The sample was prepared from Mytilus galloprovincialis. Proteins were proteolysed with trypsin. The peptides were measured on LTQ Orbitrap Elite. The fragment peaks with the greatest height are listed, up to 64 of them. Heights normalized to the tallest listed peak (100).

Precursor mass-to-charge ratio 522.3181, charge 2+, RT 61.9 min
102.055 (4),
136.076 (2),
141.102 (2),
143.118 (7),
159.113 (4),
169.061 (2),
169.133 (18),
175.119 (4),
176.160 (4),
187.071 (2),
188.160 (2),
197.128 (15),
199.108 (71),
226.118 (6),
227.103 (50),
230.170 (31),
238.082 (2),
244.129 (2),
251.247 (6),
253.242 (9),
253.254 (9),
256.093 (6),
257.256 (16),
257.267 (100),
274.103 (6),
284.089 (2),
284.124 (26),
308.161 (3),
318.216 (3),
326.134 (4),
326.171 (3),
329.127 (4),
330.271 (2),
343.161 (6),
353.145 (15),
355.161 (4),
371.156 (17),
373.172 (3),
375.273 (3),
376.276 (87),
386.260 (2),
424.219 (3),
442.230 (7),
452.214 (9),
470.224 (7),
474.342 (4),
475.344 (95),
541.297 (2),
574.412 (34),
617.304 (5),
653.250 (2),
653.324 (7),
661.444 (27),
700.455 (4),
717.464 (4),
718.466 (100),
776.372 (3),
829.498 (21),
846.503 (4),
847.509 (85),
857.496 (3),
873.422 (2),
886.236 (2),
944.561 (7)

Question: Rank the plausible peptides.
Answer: VPEGSVVK[+229.1629] (confident, 99%)

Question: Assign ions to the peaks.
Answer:
Imm-E	102.055
int(EG-H2O)	169.061
a2	169.133
int(EG)	187.071
b2	197.128
int(PE-CO)	199.108
int(GSV-H2O)	226.118
int(PE)	227.103
whole tag	230.170
int(GSV)	244.129
int(EGS-H2O)	256.093
int(EGS)	274.103
int(PEG)	284.124
b3-H2O	308.161
b3	326.171
int(PEGS)	371.156
int(EGSV)	373.172
y1	376.276
a5	442.230
b5-H2O	452.214
b5	470.224
y2	475.344
y3	574.412
y4	661.444
y5-H2O	700.455
y5	718.466
y6-H2O	829.498
y6	847.509
y7	944.561

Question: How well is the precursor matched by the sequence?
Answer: Calculation gives m/z 522.3186, hence an error of -0.9 ppm.

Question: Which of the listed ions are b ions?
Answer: b2, b3 and b5.

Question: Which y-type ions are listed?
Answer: y1, y2, y3, y4, y5, y6 and y7.